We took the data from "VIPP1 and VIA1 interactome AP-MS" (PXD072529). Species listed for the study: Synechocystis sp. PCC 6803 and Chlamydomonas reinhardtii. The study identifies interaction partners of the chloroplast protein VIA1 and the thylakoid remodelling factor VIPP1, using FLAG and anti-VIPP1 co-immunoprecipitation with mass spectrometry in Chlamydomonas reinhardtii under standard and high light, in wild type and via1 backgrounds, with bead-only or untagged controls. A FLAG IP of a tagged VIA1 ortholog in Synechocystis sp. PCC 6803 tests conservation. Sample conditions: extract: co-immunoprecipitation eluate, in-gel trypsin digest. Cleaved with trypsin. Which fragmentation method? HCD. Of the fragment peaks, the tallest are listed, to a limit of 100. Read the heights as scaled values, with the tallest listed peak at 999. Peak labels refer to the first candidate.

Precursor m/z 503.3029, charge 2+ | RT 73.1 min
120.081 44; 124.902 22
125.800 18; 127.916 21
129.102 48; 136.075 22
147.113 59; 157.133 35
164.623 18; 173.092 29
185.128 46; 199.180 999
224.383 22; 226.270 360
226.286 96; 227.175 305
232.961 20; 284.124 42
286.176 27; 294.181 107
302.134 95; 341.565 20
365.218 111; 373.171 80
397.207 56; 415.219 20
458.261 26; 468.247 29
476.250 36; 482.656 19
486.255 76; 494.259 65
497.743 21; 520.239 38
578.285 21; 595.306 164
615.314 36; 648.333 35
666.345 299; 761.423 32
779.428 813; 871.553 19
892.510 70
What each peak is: 147.11 [y1]; 294.18 [y2]; 365.22 [y3]; 494.26 [y4]; 595.31 [y5]; 666.35 [y6]; 779.43 [y7]; 892.51 [y8]; 227.18 [b2]; 129.10 [y1-H2O]; 476.25 [y4-H2O]; 578.29 [y5-NH3]; 648.33 [y6-H2O]; 761.42 [y7-H2O]; 199.18 [a2]; 157.13 [internal-LA-CO]; 173.09 [internal-AT]; 185.13 [internal-LA]; 284.12 [internal-ATE-H2O]; 286.18 [internal-LAT]; 302.13 [internal-ATE]; 373.17 [internal-ATEA]; 415.22 [internal-LATE]; 120.08 [imm F]
Best match: LILATEAFK (0.99)
Modifications: none
Molecular formula: C48H80N10O13
Calculated monoisotopic mass: 1004.5906 Da
Bonds covered: 8 of 8
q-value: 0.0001
From protein: Biotin carboxylase (CHLRE_08g359350v5, A0A2K3DGE7)
Position in protein: 465-473
Species: Chlamydomonas reinhardtii
Order not shown by the fragments: none